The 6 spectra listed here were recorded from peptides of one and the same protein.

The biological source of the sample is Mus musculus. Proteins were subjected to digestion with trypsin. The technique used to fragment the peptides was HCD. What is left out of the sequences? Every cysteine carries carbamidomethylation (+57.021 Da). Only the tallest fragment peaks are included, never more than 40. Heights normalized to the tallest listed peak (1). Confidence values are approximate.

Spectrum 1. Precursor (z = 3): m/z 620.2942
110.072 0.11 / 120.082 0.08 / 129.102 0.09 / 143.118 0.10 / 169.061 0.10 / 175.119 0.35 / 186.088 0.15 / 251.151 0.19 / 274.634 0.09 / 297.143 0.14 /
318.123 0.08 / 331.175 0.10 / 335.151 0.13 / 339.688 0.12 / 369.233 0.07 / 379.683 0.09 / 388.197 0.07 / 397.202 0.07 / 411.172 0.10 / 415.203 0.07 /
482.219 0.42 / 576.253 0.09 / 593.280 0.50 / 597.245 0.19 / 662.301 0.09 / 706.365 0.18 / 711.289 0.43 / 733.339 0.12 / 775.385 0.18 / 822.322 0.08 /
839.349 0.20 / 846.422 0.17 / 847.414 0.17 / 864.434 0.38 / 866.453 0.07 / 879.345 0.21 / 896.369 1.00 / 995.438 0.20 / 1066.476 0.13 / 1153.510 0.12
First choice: LHNNNISAVGQNDFCR, 99%
Assignments:
110.072 0.11 <imm H> / 120.082 0.08 <imm F> / 129.102 0.09 <unknown> / 143.118 0.10 <unknown> / 169.061 0.10 <unknown> / 175.119 0.35 <y1> / 186.088 0.15 <internal GQ> / 251.151 0.19 <b2> / 274.634 0.09 <unknown> / 297.143 0.14 <b5^2> /
318.123 0.08 <y2-17> / 331.175 0.10 <unknown> / 335.151 0.13 <y2> / 339.688 0.12 <unknown> / 369.233 0.07 <unknown> / 379.683 0.09 <unknown> / 388.197 0.07 <b7-18^2> / 397.202 0.07 <b7^2> / 411.172 0.10 <y6-18^2> / 415.203 0.07 <unknown> /
482.219 0.42 <y3> / 576.253 0.09 <b5-17> / 593.280 0.50 <b5> / 597.245 0.19 <y4> / 662.301 0.09 <unknown> / 706.365 0.18 <b6> / 711.289 0.43 <y5> / 733.339 0.12 <unknown> / 775.385 0.18 <b7-18> / 822.322 0.08 <y6-17> /
839.349 0.20 <y6> / 846.422 0.17 <b8-18> / 847.414 0.17 <b8-17> / 864.434 0.38 <b8> / 866.453 0.07 <unknown> / 879.345 0.21 <y7-17> / 896.369 1.00 <y7> / 995.438 0.20 <y8> / 1066.476 0.13 <y9> / 1153.510 0.12 <y10>

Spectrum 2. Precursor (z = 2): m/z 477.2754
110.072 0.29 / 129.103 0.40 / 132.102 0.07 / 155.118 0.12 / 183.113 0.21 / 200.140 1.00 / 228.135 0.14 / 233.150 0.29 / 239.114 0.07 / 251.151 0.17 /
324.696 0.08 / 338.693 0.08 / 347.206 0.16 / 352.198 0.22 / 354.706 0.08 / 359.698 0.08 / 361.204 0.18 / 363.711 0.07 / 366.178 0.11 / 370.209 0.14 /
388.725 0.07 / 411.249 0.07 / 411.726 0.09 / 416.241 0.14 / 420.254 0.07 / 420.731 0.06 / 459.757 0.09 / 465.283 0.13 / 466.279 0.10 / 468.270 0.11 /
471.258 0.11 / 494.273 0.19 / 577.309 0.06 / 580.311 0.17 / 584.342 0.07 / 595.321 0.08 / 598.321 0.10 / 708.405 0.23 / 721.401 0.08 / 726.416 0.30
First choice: NLKDLHTL, 99%
Assignments:
110.072 0.29 <imm H> / 129.103 0.40 <unknown> / 132.102 0.07 <y1> / 155.118 0.12 <unknown> / 183.113 0.21 <unknown> / 200.140 1.00 <a2> / 228.135 0.14 <b2> / 233.150 0.29 <y2> / 239.114 0.07 <internal HT> / 251.151 0.17 <internal LH> /
324.696 0.08 <unknown> / 338.693 0.08 <unknown> / 347.206 0.16 <unknown> / 352.198 0.22 <y3-18> / 354.706 0.08 <y6-18^2> / 359.698 0.08 <unknown> / 361.204 0.18 <b6^2> / 363.711 0.07 <y6^2> / 366.178 0.11 <internal DLH> / 370.209 0.14 <y3> /
388.725 0.07 <unknown> / 411.249 0.07 <y7-18^2> / 411.726 0.09 <b7^2> / 416.241 0.14 <unknown> / 420.254 0.07 <y7^2> / 420.731 0.06 <unknown> / 459.757 0.09 <unknown> / 465.283 0.13 <y4-18> / 466.279 0.10 <unknown> / 468.270 0.11 <prec-18^2> /
471.258 0.11 <b4> / 494.273 0.19 <internal KDLH> / 577.309 0.06 <unknown> / 580.311 0.17 <y5-18> / 584.342 0.07 <b5> / 595.321 0.08 <unknown> / 598.321 0.10 <y5> / 708.405 0.23 <y6-18> / 721.401 0.08 <b6> / 726.416 0.30 <y6>

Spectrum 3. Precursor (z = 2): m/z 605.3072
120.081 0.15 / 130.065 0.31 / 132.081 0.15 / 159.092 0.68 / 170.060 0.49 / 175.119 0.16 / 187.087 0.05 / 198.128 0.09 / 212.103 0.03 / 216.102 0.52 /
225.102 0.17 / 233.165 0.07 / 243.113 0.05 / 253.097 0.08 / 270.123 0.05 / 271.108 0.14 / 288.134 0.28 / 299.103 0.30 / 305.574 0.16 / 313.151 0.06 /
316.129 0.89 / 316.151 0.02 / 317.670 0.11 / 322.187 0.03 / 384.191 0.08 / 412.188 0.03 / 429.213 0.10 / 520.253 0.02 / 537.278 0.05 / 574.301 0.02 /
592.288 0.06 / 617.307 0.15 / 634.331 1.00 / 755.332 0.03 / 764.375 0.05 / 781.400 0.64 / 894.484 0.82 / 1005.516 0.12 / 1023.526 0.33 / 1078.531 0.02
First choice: WEIFPNTFR, 99%
Assignments:
120.081 0.15 <imm F> / 130.065 0.31 <unknown> / 132.081 0.15 <unknown> / 159.092 0.68 <imm W> / 170.060 0.49 <unknown> / 175.119 0.16 <y1> / 187.087 0.05 <unknown> / 198.128 0.09 <unknown> / 212.103 0.03 <internal PN> / 216.102 0.52 <unknown> /
225.102 0.17 <unknown> / 233.165 0.07 <unknown> / 243.113 0.05 <unknown> / 253.097 0.08 <unknown> / 270.123 0.05 <unknown> / 271.108 0.14 <unknown> / 288.134 0.28 <a2> / 299.103 0.30 <unknown> / 305.574 0.16 <unknown> / 313.151 0.06 <internal PNT> /
316.129 0.89 <b2> / 316.151 0.02 <unknown> / 317.670 0.11 <y5^2> / 322.187 0.03 <y2> / 384.191 0.08 <unknown> / 412.188 0.03 <unknown> / 429.213 0.10 <b3> / 520.253 0.02 <y4-17> / 537.278 0.05 <y4> / 574.301 0.02 <unknown> /
592.288 0.06 <unknown> / 617.307 0.15 <y5-17> / 634.331 1.00 <y5> / 755.332 0.03 <unknown> / 764.375 0.05 <y6-17> / 781.400 0.64 <y6> / 894.484 0.82 <y7> / 1005.516 0.12 <y8-18> / 1023.526 0.33 <y8> / 1078.531 0.02 <unknown>

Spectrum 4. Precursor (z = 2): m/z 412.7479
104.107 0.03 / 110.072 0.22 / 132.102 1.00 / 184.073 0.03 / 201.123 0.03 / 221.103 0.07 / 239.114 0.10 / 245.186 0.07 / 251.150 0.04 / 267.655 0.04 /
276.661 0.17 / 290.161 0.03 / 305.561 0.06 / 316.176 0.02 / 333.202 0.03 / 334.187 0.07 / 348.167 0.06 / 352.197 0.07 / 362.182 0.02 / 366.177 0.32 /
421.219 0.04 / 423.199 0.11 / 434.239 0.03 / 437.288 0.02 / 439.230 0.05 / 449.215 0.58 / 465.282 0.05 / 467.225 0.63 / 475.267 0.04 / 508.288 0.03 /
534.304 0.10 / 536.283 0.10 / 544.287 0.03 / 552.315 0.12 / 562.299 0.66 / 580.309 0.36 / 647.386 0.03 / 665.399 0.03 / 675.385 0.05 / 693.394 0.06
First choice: DLHTLIL, 90%
Assignments:
104.107 0.03 <unknown> / 110.072 0.22 <imm H> / 132.102 1.00 <y1> / 184.073 0.03 <unknown> / 201.123 0.03 <a2> / 221.103 0.07 <internal HT-18> / 239.114 0.10 <internal HT> / 245.186 0.07 <y2> / 251.150 0.04 <internal LH> / 267.655 0.04 <unknown> /
276.661 0.17 <unknown> / 290.161 0.03 <unknown> / 305.561 0.06 <unknown> / 316.176 0.02 <unknown> / 333.202 0.03 <unknown> / 334.187 0.07 <internal LHT-18> / 348.167 0.06 <b3-18> / 352.197 0.07 <internal LHT> / 362.182 0.02 <unknown> / 366.177 0.32 <b3> /
421.219 0.04 <unknown> / 423.199 0.11 <unknown> / 434.239 0.03 <unknown> / 437.288 0.02 <unknown> / 439.230 0.05 <a4> / 449.215 0.58 <b4-18> / 465.282 0.05 <internal LHTL> / 467.225 0.63 <b4> / 475.267 0.04 <unknown> / 508.288 0.03 <unknown> /
534.304 0.10 <unknown> / 536.283 0.10 <unknown> / 544.287 0.03 <unknown> / 552.315 0.12 <a5> / 562.299 0.66 <b5-18> / 580.309 0.36 <b5> / 647.386 0.03 <unknown> / 665.399 0.03 <a6> / 675.385 0.05 <b6-18> / 693.394 0.06 <b6>

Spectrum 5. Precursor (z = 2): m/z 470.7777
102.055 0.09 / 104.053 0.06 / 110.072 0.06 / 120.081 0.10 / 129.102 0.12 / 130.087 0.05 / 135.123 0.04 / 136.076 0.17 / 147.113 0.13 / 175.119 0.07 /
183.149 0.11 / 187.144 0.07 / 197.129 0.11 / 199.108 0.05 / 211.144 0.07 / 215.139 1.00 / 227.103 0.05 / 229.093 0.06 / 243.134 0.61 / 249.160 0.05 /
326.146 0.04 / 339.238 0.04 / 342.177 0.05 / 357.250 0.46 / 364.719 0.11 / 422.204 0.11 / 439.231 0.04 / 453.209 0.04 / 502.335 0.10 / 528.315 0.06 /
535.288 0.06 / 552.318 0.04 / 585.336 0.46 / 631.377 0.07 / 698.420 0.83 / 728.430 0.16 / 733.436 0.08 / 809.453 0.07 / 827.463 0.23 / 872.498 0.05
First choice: IELGGNPLK, 99%
Assignments:
102.055 0.09 <imm E> / 104.053 0.06 <unknown> / 110.072 0.06 <unknown> / 120.081 0.10 <unknown> / 129.102 0.12 <y1-18> / 130.087 0.05 <y1-17> / 135.123 0.04 <unknown> / 136.076 0.17 <unknown> / 147.113 0.13 <y1> / 175.119 0.07 <unknown> /
183.149 0.11 <internal PL-28> / 187.144 0.07 <unknown> / 197.129 0.11 <unknown> / 199.108 0.05 <unknown> / 211.144 0.07 <internal PL> / 215.139 1.00 <a2> / 227.103 0.05 <unknown> / 229.093 0.06 <internal GGN> / 243.134 0.61 <b2> / 249.160 0.05 <unknown> /
326.146 0.04 <internal GGNP> / 339.238 0.04 <y3-18> / 342.177 0.05 <internal LGGN> / 357.250 0.46 <y3> / 364.719 0.11 <unknown> / 422.204 0.11 <unknown> / 439.231 0.04 <unknown> / 453.209 0.04 <unknown> / 502.335 0.10 <unknown> / 528.315 0.06 <y5> /
535.288 0.06 <unknown> / 552.318 0.04 <unknown> / 585.336 0.46 <y6> / 631.377 0.07 <unknown> / 698.420 0.83 <y7> / 728.430 0.16 <unknown> / 733.436 0.08 <unknown> / 809.453 0.07 <y8-18> / 827.463 0.23 <y8> / 872.498 0.05 <unknown>

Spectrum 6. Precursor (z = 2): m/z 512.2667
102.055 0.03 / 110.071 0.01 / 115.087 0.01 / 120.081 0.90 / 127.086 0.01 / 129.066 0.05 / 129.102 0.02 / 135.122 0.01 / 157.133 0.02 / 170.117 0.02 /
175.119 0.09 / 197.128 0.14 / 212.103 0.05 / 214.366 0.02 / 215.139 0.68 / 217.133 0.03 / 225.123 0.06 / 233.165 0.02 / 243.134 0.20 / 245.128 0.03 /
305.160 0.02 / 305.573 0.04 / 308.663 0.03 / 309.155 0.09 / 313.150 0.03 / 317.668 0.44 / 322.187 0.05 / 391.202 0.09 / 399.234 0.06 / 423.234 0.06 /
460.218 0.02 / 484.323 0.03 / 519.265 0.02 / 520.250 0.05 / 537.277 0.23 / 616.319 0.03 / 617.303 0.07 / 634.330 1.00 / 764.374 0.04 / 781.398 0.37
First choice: EIFPNTFR, 99%
Assignments:
102.055 0.03 <a1> / 110.071 0.01 <unknown> / 115.087 0.01 <unknown> / 120.081 0.90 <imm F> / 127.086 0.01 <unknown> / 129.066 0.05 <unknown> / 129.102 0.02 <unknown> / 135.122 0.01 <unknown> / 157.133 0.02 <unknown> / 170.117 0.02 <unknown> /
175.119 0.09 <y1> / 197.128 0.14 <unknown> / 212.103 0.05 <internal PN> / 214.366 0.02 <unknown> / 215.139 0.68 <a2> / 217.133 0.03 <internal FP-28> / 225.123 0.06 <b2-18> / 233.165 0.02 <unknown> / 243.134 0.20 <b2> / 245.128 0.03 <internal FP> /
305.160 0.02 <y2-17> / 305.573 0.04 <unknown> / 308.663 0.03 <y5-18^2> / 309.155 0.09 <y5-17^2> / 313.150 0.03 <internal PNT> / 317.668 0.44 <y5^2> / 322.187 0.05 <y2> / 391.202 0.09 <y6^2> / 399.234 0.06 <unknown> / 423.234 0.06 <y3> /
460.218 0.02 <internal FPNT> / 484.323 0.03 <unknown> / 519.265 0.02 <y4-18> / 520.250 0.05 <y4-17> / 537.277 0.23 <y4> / 616.319 0.03 <y5-18> / 617.303 0.07 <y5-17> / 634.330 1.00 <y5> / 764.374 0.04 <y6-17> / 781.398 0.37 <y6>

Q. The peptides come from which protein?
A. Decorin (Dcn, P28654).

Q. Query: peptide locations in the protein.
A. NLKDLHTL (98-105), DLHTLIL (101-107), IELGGNPLK (174-182), LHNNNISAVGQNDFCR (294-309), WEIFPNTFR (332-340), EIFPNTFR (333-340).

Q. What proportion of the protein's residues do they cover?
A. Residues covered: 44; residues in the protein: 354; coverage: 12%.